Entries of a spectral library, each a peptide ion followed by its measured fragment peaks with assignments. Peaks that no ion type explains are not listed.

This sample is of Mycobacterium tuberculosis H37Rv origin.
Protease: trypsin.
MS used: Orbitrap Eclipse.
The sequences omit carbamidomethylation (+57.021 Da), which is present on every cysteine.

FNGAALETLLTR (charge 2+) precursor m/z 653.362
120.081 / 76 [immonium F], 175.119 / 27 [y1], 243.109 / 10 [internal-NGA]
245.093 / 12 [b2-NH3], 262.119 / 27 [b2], 319.141 / 34 [b3]
389.252 / 11 [y3], 502.335 / 10 [y4], 603.385 / 40 [y5]
732.427 / 76 [y6], 845.512 / 74 [y7], 916.548 / 100 [y8]
987.583 / 24 [y9], 1044.608 / 94 [y10], 1158.648 / 14 [y11]
Estimated confidence: firm, 99%

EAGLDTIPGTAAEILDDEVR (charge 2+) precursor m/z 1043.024
143.118 / 2 [internal-GL-CO], 171.112 / 2 [internal-GL], 175.119 / 4 [y1]
183.076 / 3 [b2-H2O], 217.081 / 4 [internal-DT], 242.149 / 1 [internal-AGL]
243.132 / 2 [internal-EI], 258.109 / 4 [b3], 274.188 / 5 [y2]
286.140 / 5 [internal-GLD], 312.157 / 3 [internal-LDT-H2O], 327.169 / 2 [internal-PGTA]
330.167 / 2 [internal-LDT], 343.199 / 2 [a4], 353.183 / 4 [b4-H2O]
357.177 / 5 [internal-AGLD], 371.192 / 2 [b4], 387.189 / 2 [internal-GLDT]
403.230 / 6 [y3], 468.211 / 4 [b5-H2O], 486.222 / 2 [b5]
518.258 / 12 [y4], 527.247 / 3 [internal-PGTAAE], 559.272 / 2 [a6]
569.259 / 14 [b6-H2O], 587.268 / 6 [b6], 633.285 / 4 [y5]
682.339 / 3 [b7-H2O], 693.353 / 3 [y13²⁺], 700.351 / 2 [b7]
746.373 / 4 [y6], 859.455 / 5 [y7], 988.495 / 3 [y8]
1059.531 / 5 [y9], 1130.571 / 5 [y10], 1231.623 / 2 [y11]
1288.630 / 4 [y12], 1289.642 / 4 [y12 13C], 1367.683 / 4 [y13-H2O]
1385.692 / 100 [y13], 1498.775 / 2 [y14]
Estimated confidence: firm, 99%